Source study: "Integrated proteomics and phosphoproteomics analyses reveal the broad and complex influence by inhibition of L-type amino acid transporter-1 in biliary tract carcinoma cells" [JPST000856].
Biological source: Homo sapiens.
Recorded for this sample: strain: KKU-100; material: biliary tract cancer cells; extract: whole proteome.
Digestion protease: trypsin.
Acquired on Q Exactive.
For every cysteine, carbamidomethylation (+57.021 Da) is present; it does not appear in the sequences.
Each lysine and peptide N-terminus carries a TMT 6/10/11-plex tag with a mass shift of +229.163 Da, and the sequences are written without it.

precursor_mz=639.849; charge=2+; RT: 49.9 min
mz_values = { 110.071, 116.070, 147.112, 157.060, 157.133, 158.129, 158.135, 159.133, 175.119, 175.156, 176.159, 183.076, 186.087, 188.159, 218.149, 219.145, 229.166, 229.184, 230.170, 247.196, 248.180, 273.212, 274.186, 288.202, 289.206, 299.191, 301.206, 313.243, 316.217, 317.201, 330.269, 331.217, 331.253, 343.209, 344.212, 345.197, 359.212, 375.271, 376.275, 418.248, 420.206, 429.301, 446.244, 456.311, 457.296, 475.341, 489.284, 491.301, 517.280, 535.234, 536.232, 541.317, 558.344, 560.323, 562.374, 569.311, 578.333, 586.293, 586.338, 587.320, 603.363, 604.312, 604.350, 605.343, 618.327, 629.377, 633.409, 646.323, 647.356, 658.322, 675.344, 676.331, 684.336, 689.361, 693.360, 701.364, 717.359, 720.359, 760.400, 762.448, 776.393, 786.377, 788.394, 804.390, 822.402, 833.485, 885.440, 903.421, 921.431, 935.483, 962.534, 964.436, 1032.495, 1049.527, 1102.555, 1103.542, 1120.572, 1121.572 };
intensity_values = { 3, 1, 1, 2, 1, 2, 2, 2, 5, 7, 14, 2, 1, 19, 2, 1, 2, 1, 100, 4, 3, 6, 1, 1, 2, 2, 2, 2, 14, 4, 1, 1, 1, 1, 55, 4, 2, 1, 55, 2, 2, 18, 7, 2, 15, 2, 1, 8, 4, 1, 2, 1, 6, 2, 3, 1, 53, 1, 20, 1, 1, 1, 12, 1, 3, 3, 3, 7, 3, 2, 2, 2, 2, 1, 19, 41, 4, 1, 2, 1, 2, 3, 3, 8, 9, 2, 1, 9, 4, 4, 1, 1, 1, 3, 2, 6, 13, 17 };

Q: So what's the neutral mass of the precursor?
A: The calculation (m/z − 1.00728) × 2 returns 1277.683 Da.

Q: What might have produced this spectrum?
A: NIEN[Deamidated]SDK (99%)

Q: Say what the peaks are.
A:
- whole tag, 230.170
- a1, 316.217
- b1, 344.212
- y1, 376.275
- a2, 429.301
- b2, 457.296
- y2, 491.301
- a3, 558.344
- y3-H2O, 560.323
- b3-NH3, 569.311
- y3, 578.333
- b3, 586.338
- y4-H2O, 675.344
- y4-NH3, 676.331
- b4-NH3, 684.336
- y4, 693.360
- b4, 701.364
- a5, 760.400
- b5, 788.394
- y5-H2O, 804.390
- y5, 822.402
- b6, 903.421
- y6, 935.483

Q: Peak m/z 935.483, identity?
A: Identity of m/z 935.483: y6 - the last 6 residues (IENSDK), charge 1+.

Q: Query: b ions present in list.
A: b1, b2, b3, b4, b5 and b6.